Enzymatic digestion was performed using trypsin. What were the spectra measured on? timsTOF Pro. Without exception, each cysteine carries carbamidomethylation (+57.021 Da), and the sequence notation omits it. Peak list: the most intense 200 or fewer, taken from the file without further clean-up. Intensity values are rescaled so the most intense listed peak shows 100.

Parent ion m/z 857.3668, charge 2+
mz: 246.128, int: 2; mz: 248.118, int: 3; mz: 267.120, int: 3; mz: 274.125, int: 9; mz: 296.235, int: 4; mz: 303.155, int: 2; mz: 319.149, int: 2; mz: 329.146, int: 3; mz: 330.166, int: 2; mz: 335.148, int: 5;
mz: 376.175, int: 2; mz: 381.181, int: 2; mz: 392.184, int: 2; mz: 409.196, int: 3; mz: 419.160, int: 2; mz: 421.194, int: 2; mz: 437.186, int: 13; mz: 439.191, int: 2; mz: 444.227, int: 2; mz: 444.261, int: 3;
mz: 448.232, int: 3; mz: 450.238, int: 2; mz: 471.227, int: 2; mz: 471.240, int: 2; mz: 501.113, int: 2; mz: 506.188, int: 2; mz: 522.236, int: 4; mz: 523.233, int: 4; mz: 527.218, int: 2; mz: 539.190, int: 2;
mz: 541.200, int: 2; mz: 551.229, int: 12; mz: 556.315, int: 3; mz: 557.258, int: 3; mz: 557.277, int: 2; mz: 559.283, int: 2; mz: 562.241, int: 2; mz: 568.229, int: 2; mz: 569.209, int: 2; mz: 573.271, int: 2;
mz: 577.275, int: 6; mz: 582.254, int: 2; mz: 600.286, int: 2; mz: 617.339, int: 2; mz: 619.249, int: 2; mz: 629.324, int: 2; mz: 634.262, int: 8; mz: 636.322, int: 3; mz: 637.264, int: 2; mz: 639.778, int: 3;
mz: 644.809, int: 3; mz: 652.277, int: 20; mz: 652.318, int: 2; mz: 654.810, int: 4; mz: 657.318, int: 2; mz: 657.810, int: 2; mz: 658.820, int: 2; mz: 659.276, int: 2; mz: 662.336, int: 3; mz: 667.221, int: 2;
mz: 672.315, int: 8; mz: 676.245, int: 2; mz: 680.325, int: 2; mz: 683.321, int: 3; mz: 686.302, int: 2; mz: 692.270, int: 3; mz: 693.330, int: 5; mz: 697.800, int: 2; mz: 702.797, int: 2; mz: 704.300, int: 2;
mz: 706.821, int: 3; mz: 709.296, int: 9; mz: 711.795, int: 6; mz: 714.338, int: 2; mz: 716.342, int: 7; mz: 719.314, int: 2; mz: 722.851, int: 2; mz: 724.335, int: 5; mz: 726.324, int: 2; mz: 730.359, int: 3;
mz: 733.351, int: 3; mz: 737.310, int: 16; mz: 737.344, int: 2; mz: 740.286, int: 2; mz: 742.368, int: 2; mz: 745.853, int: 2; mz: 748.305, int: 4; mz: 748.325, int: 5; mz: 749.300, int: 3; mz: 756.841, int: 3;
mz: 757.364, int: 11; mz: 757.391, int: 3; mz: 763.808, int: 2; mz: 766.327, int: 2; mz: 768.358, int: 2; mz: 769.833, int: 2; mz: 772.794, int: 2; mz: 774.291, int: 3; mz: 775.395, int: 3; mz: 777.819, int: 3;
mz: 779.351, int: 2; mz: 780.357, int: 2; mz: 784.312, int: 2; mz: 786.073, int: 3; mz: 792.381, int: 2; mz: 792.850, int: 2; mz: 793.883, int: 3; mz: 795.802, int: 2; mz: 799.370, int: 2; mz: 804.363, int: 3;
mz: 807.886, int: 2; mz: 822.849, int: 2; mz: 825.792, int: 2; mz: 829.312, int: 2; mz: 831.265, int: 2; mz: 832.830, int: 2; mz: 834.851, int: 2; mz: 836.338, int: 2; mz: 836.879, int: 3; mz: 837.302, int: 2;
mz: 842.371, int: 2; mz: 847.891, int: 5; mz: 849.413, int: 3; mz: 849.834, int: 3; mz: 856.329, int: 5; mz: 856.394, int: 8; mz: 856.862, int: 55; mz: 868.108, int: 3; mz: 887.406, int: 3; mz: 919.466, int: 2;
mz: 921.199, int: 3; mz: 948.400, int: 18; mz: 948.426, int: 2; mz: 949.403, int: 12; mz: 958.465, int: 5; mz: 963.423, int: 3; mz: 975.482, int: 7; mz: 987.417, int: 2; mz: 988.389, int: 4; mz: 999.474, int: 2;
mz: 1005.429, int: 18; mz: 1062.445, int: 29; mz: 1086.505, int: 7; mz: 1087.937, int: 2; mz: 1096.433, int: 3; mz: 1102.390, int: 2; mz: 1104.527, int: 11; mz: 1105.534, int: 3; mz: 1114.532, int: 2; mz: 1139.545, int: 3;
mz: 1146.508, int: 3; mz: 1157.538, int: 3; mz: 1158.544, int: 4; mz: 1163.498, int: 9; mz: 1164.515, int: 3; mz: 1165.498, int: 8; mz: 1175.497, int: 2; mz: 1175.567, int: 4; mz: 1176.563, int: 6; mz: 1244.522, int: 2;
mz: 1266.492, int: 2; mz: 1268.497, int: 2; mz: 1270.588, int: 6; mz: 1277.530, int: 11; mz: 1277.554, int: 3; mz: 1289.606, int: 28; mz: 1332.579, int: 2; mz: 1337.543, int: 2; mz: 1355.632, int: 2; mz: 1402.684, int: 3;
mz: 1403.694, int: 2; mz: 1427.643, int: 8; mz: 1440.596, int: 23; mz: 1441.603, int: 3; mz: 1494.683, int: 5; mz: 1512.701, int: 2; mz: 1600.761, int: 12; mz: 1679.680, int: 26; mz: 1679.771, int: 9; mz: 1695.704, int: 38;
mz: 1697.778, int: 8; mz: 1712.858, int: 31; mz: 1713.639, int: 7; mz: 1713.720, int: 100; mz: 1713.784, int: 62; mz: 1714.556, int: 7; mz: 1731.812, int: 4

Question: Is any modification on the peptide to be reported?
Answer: Negative.

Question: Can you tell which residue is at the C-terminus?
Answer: Arginine, written R.

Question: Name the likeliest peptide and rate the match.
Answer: CLYNTGGPNCEICR (confident)

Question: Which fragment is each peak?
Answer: 246.128 a2, 274.125 b2, 335.148 y2, 409.196 a3, 437.186 b3, 448.232 y3, 523.233 a4, 551.229 b4, 577.275 y4, 582.254 y10++, 634.262 b5-H2O, 652.277 b5, 692.270 b6-NH3, 709.296 b6, 711.795 y12-H2O++, 737.310 y5, 748.305 b7-H2O, 766.327 b7, 774.291 internal-PNCEIC, 948.400 y7, 949.403 y7 13C, 987.417 y8-H2O, 988.389 y8-NH3, 1005.429 y8, 1062.445 y9, 1163.498 y10, 1266.492 b11, 1277.530 y11, 1440.596 y12, 1441.603 y12 13C, 1713.720 prec

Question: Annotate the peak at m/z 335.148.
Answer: The signal at m/z 335.148 is annotated y2: the last 2 residues (CR), charge 1+.

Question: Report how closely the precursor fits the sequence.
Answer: theoretical_mz=857.3607; error=+7.1 ppm.

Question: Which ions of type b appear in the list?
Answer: b2, b3, b4, b5, b6, b7 and b11.